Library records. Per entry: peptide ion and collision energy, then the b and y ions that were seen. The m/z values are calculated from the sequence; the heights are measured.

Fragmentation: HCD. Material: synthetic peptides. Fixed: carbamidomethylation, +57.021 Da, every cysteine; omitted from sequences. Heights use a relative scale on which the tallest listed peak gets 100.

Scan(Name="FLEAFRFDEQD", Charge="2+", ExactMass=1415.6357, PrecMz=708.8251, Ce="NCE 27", ions=[
    (134.045, 13, "y1+"),
    (261.160, 100, "b2+"),
    (262.103, 28, "y2+"),
    (390.202, 25, "b3+"),
    (809.342, 18, "y6+"),
    (911.477, 10, "b7+"),
    (956.411, 23, "y7+"),
    (1026.504, 16, "b8+"),
    (1027.448, 44, "y8+"),
    (1155.547, 38, "b9+"),
    (1156.491, 95, "y9+"),
    (1269.575, 9, "y10+")
])

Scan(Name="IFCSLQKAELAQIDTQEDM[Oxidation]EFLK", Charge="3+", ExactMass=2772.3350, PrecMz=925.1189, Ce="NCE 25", ions=[
    (147.113, 25, "y1+"),
    (260.197, 19, "y2+"),
    (261.160, 17, "b2+"),
    (407.265, 13, "y3+"),
    (421.190, 16, "b3+"),
    (528.239, 7, "y8++"),
    (536.308, 12, "y4+"),
    (539.273, 13, "b9++"),
    (578.763, 11, "y9++"),
    (595.816, 29, "b10++"),
    (621.307, 8, "b5+"),
    (631.334, 23, "b11++"),
    (636.277, 6, "y10++"),
    (683.343, 8, "y5+"),
    (692.819, 15, "y11++"),
    (695.363, 72, "b12++"),
    (749.365, 22, "b6+"),
    (751.905, 22, "b13++"),
    (756.848, 9, "y12++"),
    (798.370, 27, "y6+"),
    (809.419, 5, "b14++"),
    (859.943, 11, "b15++"),
    (913.430, 8, "y15++"),
    (927.413, 44, "y7+"),
    (948.497, 7, "b8+"),
    (988.493, 5, "b17++"),
    (1055.471, 26, "y8+"),
    (1077.540, 45, "b9+"),
    (1119.525, 5, "b19++"),
    (1156.519, 32, "y9+"),
    (1190.624, 26, "b10+"),
    (1257.099, 12, "y21++"),
    (1257.580, 23, "b21++"),
    (1261.661, 42, "b11+"),
    (1271.546, 100, "y10+"),
    (1384.630, 42, "y11+"),
    (1389.719, 33, "b12+"),
    (1512.689, 14, "y12+"),
    (1583.726, 5, "y13+"),
    (1617.830, 5, "b14+")
])

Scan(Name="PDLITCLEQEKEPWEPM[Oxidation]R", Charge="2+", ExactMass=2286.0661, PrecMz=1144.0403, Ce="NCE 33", ions=[
    (175.119, 11, "y1+"),
    (213.087, 55, "b2+"),
    (326.171, 100, "b3+"),
    (419.207, 36, "y3+"),
    (439.255, 21, "b4+"),
    (540.303, 12, "b5+"),
    (548.250, 7, "y4+"),
    (700.333, 16, "b6+"),
    (813.417, 8, "b7+"),
    (831.382, 45, "y6+"),
    (874.393, 3, "y13++"),
    (924.916, 9, "y14++"),
    (942.460, 12, "b8+"),
    (960.424, 13, "y7+"),
    (981.458, 7, "y15++"),
    (1038.000, 6, "y16++"),
    (1070.519, 8, "b9+"),
    (1088.519, 12, "y8+"),
    (1199.561, 9, "b10+"),
    (1217.562, 9, "y9+"),
    (1327.656, 7, "b11+"),
    (1345.620, 6, "y10+"),
    (1456.699, 20, "b12+"),
    (1474.663, 12, "y11+"),
    (1553.752, 3, "b13+"),
    (1587.747, 5, "y12+"),
    (1747.778, 5, "y13+"),
    (1848.825, 7, "y14+"),
    (1868.874, 7, "b15+")
])

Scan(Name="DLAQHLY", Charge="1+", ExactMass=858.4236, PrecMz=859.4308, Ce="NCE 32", ions=[
    (229.118, 23, "b2+"),
    (295.165, 3, "y2+"),
    (300.155, 19, "b3+"),
    (428.214, 16, "b4+"),
    (432.224, 63, "y3+"),
    (560.283, 7, "y4+"),
    (565.273, 100, "b5+"),
    (631.320, 9, "y5+"),
    (678.357, 55, "b6+"),
    (744.404, 5, "y6+")
])

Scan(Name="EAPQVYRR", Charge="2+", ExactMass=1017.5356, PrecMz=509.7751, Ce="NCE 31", ions=[
    (175.119, 28, "y1+"),
    (201.087, 6, "b2+"),
    (331.220, 2, "y2+"),
    (361.209, 1, "y5++"),
    (409.735, 100, "y6++"),
    (426.198, 1, "b4+"),
    (445.254, 59, "y7++"),
    (494.283, 6, "y3+"),
    (525.267, 2, "b5+"),
    (593.352, 4, "y4+"),
    (721.410, 4, "y5+"),
    (818.463, 6, "y6+"),
    (844.431, 10, "b7+")
])

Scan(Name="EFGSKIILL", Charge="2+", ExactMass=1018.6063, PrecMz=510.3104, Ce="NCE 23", ions=[
    (132.102, 100, "y1+"),
    (245.186, 76, "y2+"),
    (277.118, 14, "b2+"),
    (358.270, 3, "y3+"),
    (388.221, 3, "b7++"),
    (444.763, 8, "b8++"),
    (445.789, 3, "y8++"),
    (549.267, 2, "b5+"),
    (599.449, 5, "y5+"),
    (662.351, 8, "b6+"),
    (686.481, 5, "y6+"),
    (743.503, 55, "y7+"),
    (775.435, 42, "b7+"),
    (888.519, 42, "b8+"),
    (890.571, 3, "y8+")
])

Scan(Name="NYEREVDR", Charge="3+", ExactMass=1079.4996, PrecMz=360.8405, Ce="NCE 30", ions=[
    (175.119, 67, "y1+"),
    (195.111, 1, "y3++"),
    (290.146, 57, "y2+"),
    (337.683, 58, "y5++"),
    (389.214, 21, "y3+"),
    (402.204, 100, "y6++"),
    (483.736, 42, "y7++"),
    (518.257, 20, "y4+")
])

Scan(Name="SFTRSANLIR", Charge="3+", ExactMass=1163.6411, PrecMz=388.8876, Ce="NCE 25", ions=[
    (175.119, 4, "y1+"),
    (235.108, 4, "b2+"),
    (288.203, 6, "y2+"),
    (401.287, 5, "y3+"),
    (415.254, 4, "y7++"),
    (465.778, 100, "y8++"),
    (515.330, 5, "y4+"),
    (539.312, 18, "y9++"),
    (650.326, 1, "b6+"),
    (673.399, 2, "y6+"),
    (764.369, 2, "b7+")
])